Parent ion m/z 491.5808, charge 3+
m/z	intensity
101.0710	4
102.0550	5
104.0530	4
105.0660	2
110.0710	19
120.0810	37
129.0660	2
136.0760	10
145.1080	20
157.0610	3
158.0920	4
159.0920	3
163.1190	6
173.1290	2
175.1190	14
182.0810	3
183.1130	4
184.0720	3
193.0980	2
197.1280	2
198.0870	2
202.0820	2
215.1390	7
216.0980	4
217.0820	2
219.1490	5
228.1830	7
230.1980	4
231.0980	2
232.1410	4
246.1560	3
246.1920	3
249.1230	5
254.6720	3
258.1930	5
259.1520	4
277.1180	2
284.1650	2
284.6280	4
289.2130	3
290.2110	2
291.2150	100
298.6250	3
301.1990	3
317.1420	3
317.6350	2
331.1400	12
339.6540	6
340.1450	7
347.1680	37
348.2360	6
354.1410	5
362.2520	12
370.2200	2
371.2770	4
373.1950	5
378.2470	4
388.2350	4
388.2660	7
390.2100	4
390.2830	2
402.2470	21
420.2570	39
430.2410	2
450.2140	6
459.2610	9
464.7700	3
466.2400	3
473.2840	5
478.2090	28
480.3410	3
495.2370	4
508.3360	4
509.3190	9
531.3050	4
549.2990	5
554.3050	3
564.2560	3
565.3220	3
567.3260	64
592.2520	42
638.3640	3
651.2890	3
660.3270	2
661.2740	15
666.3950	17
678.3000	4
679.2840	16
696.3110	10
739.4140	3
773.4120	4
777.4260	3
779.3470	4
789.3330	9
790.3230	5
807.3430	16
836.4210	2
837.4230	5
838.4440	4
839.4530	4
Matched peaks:
291.2150 y1 +K[iTRAQ4plex]
420.2570 y2 +E
567.3260 y3 +F
284.1650 y3^2
666.3950 y4 +V
232.1410 b1 +[iTRAQ4plex]-S
347.1680 b2 +D
478.2090 b3 +M
592.2520 b4 +N
679.2840 b5 +S
807.3430 b6 +Q
402.2470 y2-H2O
777.4260 y5-NH3
661.2740 b5-H2O
789.3330 b6-H2O
790.3230 b6-NH3
450.2140 a3
564.2560 a4
651.2890 a5
779.3470 a6
184.0720 NS-H2O internal
198.0870 SQ-H2O internal
202.0820 NS internal
216.0980 SQ internal
249.1230 FE-CO internal
277.1180 FE internal
101.0710 imm Q
102.0550 imm E
104.0530 imm M
120.0810 imm F
145.1080 whole tag
Top candidate: [iTRAQ4plex]-SDMNSQVFEK[iTRAQ4plex]
Posterior probability: 99%
Modified residues: an iTRAQ 4-plex tag on the N-terminus and an iTRAQ 4-plex tag on K10; Chemical formula: C57[13C]6H101N15[15N]2O21S; Monoisotopic mass: 1471.7221 Da; Matched intensity: 62%; Cleavages seen: 9 of 9; Protein match: Transport and Golgi organization protein 1 homolog (Mia3, Q8BI84); Species: Mus musculus; Neutral mass: 1471.721 Da

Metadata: The specimen is from Mus musculus. Conditions of this sample: material: sperm; itraq mix: Cmtm4 knockout and wild type. Digestion was done with trypsin. For these measurements the instrument was Q Exactive.